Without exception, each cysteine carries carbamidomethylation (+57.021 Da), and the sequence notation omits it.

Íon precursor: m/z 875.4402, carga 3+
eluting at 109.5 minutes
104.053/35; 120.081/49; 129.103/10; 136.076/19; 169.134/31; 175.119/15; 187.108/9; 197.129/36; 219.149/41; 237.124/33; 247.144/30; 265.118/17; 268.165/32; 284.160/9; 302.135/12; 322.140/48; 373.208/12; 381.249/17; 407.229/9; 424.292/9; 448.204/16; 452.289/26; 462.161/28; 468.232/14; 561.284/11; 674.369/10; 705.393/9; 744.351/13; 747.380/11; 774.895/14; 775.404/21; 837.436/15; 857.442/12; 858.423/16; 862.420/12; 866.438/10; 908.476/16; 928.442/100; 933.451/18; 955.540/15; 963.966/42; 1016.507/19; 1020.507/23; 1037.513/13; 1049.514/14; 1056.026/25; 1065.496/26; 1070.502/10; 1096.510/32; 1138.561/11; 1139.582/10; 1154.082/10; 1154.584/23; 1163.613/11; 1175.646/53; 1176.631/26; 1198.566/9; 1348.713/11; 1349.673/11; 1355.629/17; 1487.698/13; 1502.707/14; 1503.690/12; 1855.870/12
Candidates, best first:
1. VSMPVALAPTGLTGMQHADGEMLAAR [almost certain]
Formula: C111H186N32O35S3
Calculated monoisotopic mass: 2623.2920 Da
Matched intensity: 37%
Backbone bonds with an ion: 13 of 25
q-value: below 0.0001
Precursor neutral mass: 2623.299 Da
Explained peaks:
928.44 y18++
963.97 y19++
104.05 immonium M
268.17 internal-PVA
452.29 internal-PVALA
1056.03 y21++
1020.51 y20++
1154.58 y23++ isotope
933.45 y9
381.25 internal-PVAL
837.44 b17-H2O++
175.12 y1
744.35 y14++
1487.70 y14
862.42 y8
1855.87 y18
373.21 internal-TGLT
747.38 y7
1070.50 y10
1154.08 y23++
187.11 b2
1198.57 y11

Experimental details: The proteins had been digested by trypsin. Tandem mass spectra were obtained on Orbitrap Exploris 480 by means of HCD fragmentation.